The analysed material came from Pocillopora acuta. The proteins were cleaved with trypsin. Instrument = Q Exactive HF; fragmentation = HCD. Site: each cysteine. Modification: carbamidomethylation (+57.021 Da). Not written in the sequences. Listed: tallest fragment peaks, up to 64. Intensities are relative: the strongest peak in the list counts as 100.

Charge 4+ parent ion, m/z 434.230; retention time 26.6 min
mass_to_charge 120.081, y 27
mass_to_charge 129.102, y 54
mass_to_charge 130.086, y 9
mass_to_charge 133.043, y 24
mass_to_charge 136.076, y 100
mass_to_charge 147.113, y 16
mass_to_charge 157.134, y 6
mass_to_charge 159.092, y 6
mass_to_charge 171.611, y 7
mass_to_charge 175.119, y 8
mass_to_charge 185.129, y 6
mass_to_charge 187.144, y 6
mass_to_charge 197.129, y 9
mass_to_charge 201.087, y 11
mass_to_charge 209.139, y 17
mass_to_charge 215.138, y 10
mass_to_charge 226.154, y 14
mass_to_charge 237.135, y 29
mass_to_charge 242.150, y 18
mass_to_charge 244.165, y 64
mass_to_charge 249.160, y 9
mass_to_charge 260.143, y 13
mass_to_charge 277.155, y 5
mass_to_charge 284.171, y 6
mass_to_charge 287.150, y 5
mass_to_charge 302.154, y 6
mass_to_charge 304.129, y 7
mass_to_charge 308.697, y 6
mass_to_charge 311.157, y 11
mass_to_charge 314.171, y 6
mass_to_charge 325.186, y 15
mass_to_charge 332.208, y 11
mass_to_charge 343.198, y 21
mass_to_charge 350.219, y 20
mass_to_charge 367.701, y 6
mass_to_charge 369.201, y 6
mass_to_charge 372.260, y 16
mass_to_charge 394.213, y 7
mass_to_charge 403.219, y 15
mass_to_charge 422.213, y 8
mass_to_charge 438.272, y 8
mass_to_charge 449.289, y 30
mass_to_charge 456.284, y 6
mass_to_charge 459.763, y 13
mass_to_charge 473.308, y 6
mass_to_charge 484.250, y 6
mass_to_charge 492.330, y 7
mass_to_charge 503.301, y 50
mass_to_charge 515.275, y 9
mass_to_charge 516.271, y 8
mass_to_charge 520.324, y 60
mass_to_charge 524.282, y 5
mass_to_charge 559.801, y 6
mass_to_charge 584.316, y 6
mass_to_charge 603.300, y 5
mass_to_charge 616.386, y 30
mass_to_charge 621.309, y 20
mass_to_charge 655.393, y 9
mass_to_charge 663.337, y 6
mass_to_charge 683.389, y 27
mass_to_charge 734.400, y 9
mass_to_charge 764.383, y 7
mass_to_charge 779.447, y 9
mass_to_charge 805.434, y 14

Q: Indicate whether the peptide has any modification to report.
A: No modifications to list.

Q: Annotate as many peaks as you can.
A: [(147.113, "y1+ +K"), (284.171, "y2+ +H"), (484.250, "y4+ +EA"), (621.309, "y5+ +H"), (311.157, "y5++"), (734.400, "y6+ +I"), (367.701, "y6++"), (805.434, "y7+ +A"), (403.219, "y7++"), (459.763, "y8++ +I"), (524.282, "y9++ +E"), (559.801, "y10++ +A"), (242.150, "b2+ +LQ"), (343.198, "b3+ +T"), (456.284, "b4+ +L"), (129.102, "y1-H2O+"), (130.086, "y1-NH3+"), (603.300, "y5-H2O+"), (302.154, "y5-H2O++"), (394.213, "y7-H2O++"), (515.275, "y9-H2O++"), (325.186, "b3-H2O+"), (438.272, "b4-H2O+"), (314.171, "AEI internal"), (133.043, "immonium C(cam)")]

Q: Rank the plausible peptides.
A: LQTLCAEIAIHEAHK
Est. probability: 0.99
Alternative assignments: none close

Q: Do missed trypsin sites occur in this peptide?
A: No site was missed.